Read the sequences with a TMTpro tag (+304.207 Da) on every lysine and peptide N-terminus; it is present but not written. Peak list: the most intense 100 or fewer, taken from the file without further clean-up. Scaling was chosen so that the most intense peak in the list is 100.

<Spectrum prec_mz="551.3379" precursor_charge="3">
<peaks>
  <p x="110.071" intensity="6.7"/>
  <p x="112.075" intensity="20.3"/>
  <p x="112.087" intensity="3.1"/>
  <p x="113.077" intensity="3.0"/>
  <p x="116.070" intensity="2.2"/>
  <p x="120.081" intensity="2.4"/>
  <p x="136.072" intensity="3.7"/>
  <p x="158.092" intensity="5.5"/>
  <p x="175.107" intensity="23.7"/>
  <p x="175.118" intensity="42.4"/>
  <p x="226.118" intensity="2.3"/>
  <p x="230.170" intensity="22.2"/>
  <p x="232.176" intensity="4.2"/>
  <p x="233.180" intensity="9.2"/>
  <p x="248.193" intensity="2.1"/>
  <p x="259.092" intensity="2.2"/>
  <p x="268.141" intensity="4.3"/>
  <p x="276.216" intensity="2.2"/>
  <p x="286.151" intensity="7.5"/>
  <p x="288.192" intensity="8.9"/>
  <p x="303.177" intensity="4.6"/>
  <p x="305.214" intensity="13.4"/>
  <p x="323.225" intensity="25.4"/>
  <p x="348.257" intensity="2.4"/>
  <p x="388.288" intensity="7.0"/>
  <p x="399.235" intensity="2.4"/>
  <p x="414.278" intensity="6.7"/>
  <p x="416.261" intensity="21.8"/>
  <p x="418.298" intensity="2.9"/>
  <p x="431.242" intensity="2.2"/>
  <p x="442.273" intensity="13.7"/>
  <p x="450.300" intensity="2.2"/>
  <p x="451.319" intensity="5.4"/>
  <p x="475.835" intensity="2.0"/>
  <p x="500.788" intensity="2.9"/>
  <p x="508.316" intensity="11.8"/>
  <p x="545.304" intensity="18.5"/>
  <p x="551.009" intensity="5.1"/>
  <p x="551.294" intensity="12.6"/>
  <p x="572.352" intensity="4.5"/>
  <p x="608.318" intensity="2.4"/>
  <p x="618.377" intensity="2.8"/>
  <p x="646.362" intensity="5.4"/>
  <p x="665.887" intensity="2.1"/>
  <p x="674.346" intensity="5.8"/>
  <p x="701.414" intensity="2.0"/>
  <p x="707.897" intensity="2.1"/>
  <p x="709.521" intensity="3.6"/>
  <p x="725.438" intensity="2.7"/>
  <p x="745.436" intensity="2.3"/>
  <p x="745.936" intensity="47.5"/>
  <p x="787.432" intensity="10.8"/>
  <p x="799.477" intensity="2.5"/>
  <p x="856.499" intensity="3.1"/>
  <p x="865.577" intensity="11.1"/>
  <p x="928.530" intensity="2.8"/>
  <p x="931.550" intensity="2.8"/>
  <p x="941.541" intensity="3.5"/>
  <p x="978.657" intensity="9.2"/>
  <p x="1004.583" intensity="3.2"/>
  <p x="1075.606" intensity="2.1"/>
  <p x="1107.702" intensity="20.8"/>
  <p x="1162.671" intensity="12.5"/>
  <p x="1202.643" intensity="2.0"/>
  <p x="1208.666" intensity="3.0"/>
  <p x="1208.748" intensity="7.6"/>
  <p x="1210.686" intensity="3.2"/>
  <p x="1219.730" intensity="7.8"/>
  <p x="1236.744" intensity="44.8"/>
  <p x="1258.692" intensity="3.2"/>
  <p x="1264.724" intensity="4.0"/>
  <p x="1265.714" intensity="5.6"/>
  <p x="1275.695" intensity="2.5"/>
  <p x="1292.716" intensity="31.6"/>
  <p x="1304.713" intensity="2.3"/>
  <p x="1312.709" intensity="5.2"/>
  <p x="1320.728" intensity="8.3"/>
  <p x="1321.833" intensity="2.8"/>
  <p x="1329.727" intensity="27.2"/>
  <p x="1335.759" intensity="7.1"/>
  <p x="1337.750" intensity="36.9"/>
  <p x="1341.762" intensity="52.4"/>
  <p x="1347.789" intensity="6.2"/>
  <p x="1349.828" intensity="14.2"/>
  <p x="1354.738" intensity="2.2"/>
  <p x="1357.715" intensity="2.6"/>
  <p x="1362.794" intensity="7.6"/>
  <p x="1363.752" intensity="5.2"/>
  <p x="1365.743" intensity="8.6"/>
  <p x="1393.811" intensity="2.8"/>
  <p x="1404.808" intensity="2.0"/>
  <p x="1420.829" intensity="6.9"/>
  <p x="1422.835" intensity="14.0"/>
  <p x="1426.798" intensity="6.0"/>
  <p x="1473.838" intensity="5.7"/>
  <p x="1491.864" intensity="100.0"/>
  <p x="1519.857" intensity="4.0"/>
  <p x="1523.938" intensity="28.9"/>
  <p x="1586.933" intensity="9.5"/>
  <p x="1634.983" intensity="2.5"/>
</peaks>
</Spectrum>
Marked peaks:
b(5): 1236.744
y(1): 175.118
y(3): 416.261
b(4): 1107.702
y(4): 545.304
b(6): 1349.828
intact tag: 305.214
b(2): 865.577
y(6): 787.432
b(3): 978.657
y(7): 1219.730
a(5): 1208.748
y(2)-NH3: 286.151
y(5): 674.346
y(1)-NH3: 158.092
y(2): 303.177
immonium R-NH3: 112.087
a(6): 1321.833
y(3)-NH3: 399.235
Potential peptides:
1) QKLEEIQR: 0.99
Modifications: only the fixed ones
Formula: C60[13C]14H128N16[15N]4O21
Explained intensity: 26%
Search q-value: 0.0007
Measured neutral mass: 1650.992 Da
Residues whose order the peaks leave open: none

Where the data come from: This sample is of Mus musculus origin. Recorded for this sample: strain: C57BL/6J; genotype: wild type; mixed in run: ages 6, 15, 24 and 30 months. Protein digestion was performed with trypsin. Data acquired on Orbitrap Fusion Lumos.